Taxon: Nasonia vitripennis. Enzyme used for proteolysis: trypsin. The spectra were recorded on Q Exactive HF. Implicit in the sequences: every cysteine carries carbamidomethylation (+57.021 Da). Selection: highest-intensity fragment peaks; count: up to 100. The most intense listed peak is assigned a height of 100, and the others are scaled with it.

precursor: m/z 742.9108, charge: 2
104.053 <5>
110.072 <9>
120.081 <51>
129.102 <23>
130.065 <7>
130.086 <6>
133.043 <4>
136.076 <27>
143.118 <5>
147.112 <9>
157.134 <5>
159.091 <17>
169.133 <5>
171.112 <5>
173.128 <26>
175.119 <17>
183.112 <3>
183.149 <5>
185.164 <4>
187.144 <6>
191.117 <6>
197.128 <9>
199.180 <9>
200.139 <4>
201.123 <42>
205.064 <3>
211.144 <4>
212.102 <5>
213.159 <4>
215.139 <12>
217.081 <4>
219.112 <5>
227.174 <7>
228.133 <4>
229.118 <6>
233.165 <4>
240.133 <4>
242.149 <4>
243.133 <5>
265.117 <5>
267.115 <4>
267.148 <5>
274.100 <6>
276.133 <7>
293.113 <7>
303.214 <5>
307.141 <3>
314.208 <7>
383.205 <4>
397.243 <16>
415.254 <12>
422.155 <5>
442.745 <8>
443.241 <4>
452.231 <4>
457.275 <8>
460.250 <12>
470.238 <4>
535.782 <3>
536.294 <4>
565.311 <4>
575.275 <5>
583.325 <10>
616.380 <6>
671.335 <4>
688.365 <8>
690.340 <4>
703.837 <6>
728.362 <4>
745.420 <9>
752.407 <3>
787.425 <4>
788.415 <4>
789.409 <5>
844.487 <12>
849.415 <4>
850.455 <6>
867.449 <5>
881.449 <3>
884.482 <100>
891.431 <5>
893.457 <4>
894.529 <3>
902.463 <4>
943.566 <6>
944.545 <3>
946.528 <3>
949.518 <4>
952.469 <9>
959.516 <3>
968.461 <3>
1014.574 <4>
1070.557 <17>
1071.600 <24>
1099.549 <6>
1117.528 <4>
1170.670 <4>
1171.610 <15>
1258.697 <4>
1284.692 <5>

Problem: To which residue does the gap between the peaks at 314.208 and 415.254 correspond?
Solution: The gap amounts to 101.046; the matching residue is threonine (T) at residue mass 101.048.

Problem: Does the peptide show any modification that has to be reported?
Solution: Negative.

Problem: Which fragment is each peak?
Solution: 175.119 (y(1)), 460.250 (y(4)), 575.275 (y(5)), 688.365 (y(6)), 787.425 (y(7)), 884.482 (y(8)), 442.745 (y(8)²⁺), 1070.557 (y(9)), 535.782 (y(9)²⁺), 1171.610 (y(10)), 1284.692 (y(11)), 201.123 (b(2)), 314.208 (b(3)), 415.254 (b(4)), 671.335 (y(6)-NH3), 867.449 (y(8)-NH3), 183.112 (b(2)-H2O), 397.243 (b(4)-H2O), 583.325 (b(5)-H2O), 173.128 (a(2)), 383.205 (int. WPV), 159.091 (imm. W)

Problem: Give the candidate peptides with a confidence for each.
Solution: SILTWPVLDSTPR
Assignment confidence: secure, 99%
Next best: none in contention

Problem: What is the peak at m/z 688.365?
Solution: m/z: 688.365 | Ion: y(6) | Description: the last 6 residues (LDSTPR), charge 1+

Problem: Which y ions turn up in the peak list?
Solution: y1, y4, y5, y6, y7, y8, y9, y10 and y11.